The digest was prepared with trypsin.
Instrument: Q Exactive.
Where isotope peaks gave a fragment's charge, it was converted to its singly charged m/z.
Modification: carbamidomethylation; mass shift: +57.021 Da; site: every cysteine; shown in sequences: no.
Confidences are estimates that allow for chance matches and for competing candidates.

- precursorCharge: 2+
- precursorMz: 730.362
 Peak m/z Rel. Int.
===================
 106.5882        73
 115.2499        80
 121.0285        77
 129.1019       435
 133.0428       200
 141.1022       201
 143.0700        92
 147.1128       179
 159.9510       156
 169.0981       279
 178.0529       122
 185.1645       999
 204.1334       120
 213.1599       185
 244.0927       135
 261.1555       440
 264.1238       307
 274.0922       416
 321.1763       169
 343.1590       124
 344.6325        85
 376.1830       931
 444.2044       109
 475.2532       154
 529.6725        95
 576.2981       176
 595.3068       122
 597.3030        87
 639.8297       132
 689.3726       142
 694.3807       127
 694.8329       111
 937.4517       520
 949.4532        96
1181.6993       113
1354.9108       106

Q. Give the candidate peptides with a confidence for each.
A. APSSQNWLTVN[+0.9840]GGK
Probability: 99%

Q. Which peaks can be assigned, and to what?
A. [(147.1128, "y1+"), (204.1334, "y2+"), (261.1555, "y3+"), (376.1830, "y4+"), (475.2532, "y5+"), (576.2981, "y6+"), (689.3726, "y7+"), (694.8329, "y13++"), (169.0981, "b2+"), (343.1590, "b4+"), (129.1019, "y1-H2O+"), (141.1022, "a2+")]